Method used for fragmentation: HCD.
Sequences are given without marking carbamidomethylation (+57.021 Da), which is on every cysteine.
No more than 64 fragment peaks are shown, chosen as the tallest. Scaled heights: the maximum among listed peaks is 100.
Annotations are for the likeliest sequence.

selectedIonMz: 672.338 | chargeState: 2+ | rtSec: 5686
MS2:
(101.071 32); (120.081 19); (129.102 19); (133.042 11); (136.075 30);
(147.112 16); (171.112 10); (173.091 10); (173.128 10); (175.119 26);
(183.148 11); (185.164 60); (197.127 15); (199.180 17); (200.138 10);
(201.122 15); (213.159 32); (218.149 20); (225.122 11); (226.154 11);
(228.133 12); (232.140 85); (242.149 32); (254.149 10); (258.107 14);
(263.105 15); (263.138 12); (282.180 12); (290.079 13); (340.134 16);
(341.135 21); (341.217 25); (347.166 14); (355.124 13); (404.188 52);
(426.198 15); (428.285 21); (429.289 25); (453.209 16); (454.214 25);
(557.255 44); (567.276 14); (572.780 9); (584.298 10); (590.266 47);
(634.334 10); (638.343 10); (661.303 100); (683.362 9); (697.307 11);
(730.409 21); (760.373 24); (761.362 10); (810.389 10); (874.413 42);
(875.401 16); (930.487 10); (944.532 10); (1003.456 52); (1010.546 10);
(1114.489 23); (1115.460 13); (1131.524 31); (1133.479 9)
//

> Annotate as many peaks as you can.
175.119  y1 +R
232.140  y2 +G
347.166  y3 +N[Deamidated]
404.188  y4 +G
590.266  y5 +W
661.303  y6 +A
760.373  y7 +V
874.413  y8 +N
1003.456  y9 +E
1131.524  y10 +Q
213.159  b2 +VL
341.217  b3 +Q
584.298  b5 +EN
1114.489  y10-17
557.255  y10-18^2+
567.276  b5-17
185.164  a2
171.112  internal VA
242.149  internal LQ
258.107  internal QE
101.071  immonium Q

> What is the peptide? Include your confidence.
VLQENVAWGN[Deamidated]GR (near certain)

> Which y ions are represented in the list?
y1, y2, y3, y4, y5, y6, y7, y8, y9 and y10.

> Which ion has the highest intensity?
The identity of the m/z 661.303 peak is y6: the last 6 residues (AWGNGR), charge 1+.